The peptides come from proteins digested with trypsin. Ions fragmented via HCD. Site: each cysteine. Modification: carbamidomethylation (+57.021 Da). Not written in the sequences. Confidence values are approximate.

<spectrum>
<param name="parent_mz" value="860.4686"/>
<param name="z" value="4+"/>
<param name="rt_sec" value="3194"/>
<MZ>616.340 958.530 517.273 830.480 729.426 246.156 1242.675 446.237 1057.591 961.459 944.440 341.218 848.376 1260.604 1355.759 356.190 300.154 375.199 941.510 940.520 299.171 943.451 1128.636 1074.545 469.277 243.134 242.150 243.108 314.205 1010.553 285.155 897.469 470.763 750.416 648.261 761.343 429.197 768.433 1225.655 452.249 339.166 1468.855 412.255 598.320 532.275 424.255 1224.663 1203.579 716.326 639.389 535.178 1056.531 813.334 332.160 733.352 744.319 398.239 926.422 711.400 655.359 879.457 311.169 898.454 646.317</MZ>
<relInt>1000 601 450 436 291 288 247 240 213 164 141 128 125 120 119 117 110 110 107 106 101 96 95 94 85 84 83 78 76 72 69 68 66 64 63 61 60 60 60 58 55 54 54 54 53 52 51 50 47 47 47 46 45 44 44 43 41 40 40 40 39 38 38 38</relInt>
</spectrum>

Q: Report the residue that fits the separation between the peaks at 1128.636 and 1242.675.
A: With a residue mass of 114.043, asparagine (N) matches the gap of 114.039.

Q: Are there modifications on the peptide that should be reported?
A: Yes, the peptide carries dioxidation on W4.

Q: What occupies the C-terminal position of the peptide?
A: R, that is, arginine.

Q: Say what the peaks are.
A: {"y2 +AR": 246.156, "y3 +E": 375.199, "y4 +A": 446.237, "y5 +A": 517.273, "y6 +V": 616.340, "y7 +I": 729.426, "y8 +T": 830.480, "y9 +Q": 958.530, "y10 +V": 1057.591, "y11 +A": 1128.636, "y12 +N": 1242.675, "y13 +I": 1355.759, "y14 +L": 1468.855, "b3 +SLI": 314.205, "b4 +W[+31.9898]": 532.275, "b5 +N": 646.317, "b6 +S": 733.352, "b7 +D": 848.376, "b8 +L": 961.459, "b9 +I": 1074.545, "b10 +E": 1203.579, "b11 +G": 1260.604, "y9-H2O": 940.520, "y9-NH3": 941.510, "y9-H2O(2+)": 470.763, "y12-H2O": 1224.663, "y12-NH3": 1225.655, "b6-NH3": 716.326, "b8-H2O": 943.451, "b8-NH3": 944.440, "b9-H2O": 1056.531, "int LQ": 242.150, "int QN": 243.108, "int IE": 243.134, "int NAV": 285.155, "int INA": 299.171, "int IEG": 300.154, "int IW[+31.9898]": 332.160, "int NLL": 341.218, "int LQN": 356.190, "int INAV": 398.239, "int LINA": 412.255, "int EGLE": 429.197, "int LQNL": 469.277, "int W[+31.9898]NSD": 535.178}

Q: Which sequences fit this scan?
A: SLIW[+31.9898]NSDLIEGLELQNLLINAVQTIVAAEAR (probable)